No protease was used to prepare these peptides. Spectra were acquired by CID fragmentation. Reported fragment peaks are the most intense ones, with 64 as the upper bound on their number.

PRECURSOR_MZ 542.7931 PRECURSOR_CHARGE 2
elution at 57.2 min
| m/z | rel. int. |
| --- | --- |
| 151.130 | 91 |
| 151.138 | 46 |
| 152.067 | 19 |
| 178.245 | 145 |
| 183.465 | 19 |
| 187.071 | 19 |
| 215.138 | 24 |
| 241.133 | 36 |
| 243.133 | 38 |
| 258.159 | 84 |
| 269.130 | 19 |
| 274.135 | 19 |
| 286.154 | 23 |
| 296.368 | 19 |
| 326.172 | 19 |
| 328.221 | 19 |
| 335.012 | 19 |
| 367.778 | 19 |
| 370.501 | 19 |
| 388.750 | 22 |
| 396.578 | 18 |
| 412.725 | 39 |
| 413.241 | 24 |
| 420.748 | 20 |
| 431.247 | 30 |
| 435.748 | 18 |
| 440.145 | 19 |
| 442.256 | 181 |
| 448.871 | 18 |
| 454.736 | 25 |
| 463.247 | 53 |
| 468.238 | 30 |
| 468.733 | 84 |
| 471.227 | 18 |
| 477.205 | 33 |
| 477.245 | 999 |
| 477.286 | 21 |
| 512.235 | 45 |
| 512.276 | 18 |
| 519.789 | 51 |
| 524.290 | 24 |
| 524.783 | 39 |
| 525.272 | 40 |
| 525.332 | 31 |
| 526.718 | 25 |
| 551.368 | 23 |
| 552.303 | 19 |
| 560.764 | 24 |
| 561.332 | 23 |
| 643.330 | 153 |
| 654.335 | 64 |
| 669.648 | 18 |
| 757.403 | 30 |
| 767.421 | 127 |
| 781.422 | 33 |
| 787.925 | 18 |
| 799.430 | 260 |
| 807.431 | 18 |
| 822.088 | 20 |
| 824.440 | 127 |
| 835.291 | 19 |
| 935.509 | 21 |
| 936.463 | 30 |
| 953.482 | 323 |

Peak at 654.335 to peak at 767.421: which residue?
That is a gap of 113.086, so it matches leucine or isoleucine (L/I) (residue mass 113.084).

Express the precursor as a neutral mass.
The value is 1083.572 Da, the product of (m/z − 1.00728) and 2.

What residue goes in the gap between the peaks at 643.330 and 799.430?
Delta = 156.100; match: arginine (R) (residue mass 156.101).

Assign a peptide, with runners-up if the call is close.
WVRPDLGEL
Chance of being right: 99%
Close rivals: nothing close

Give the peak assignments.
| m/z | ion |
|---|---|
| 431.247 | y4 |
| 643.330 | y6 |
| 799.430 | y7 |
| 286.154 | b2 |
| 442.256 | b3 |
| 654.335 | b5 |
| 767.421 | b6 |
| 824.440 | b7 |
| 412.725 | b7++ |
| 953.482 | b8 |
| 477.245 | b8++ |
| 243.133 | y2-H2O |
| 413.241 | y4-H2O |
| 781.422 | y7-H2O |
| 936.463 | b8-NH3 |
| 468.238 | b8-H2O++ |
| 468.733 | b8-NH3++ |
| 258.159 | a2 |
| 187.071 | internal-GE |
| 326.172 | internal-PDL |
| 512.235 | internal-PDLGE |